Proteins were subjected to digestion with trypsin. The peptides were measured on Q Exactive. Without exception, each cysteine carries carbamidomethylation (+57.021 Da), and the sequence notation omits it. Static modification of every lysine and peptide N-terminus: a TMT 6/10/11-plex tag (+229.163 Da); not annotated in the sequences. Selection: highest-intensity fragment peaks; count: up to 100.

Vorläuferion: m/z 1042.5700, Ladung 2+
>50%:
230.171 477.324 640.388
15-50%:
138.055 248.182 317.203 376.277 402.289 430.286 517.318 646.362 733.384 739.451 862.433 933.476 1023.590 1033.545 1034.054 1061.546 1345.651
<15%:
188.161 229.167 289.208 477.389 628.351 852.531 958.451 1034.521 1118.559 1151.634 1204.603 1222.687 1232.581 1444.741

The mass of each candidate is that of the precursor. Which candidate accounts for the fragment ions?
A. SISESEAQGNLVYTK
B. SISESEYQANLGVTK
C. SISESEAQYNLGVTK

A.

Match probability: 0.99
Peak labels: 230.171 tag ion, 289.208 a1, 317.203 b1, 376.277 y1, 402.289 a2, 430.286 b2, 477.324 y2, 517.318 b3, 628.351 b4-H2O, 640.388 y3, 646.362 b4, 733.384 b5, 739.451 y4, 852.531 y5, 862.433 b6, 933.476 b7, 1023.590 y7, 1033.545 precursor-H2O^2+, 1034.054 precursor-NH3^2+, 1061.546 b8, 1118.559 b9, 1204.603 a10, 1222.687 y9, 1232.581 b10, 1444.741 b12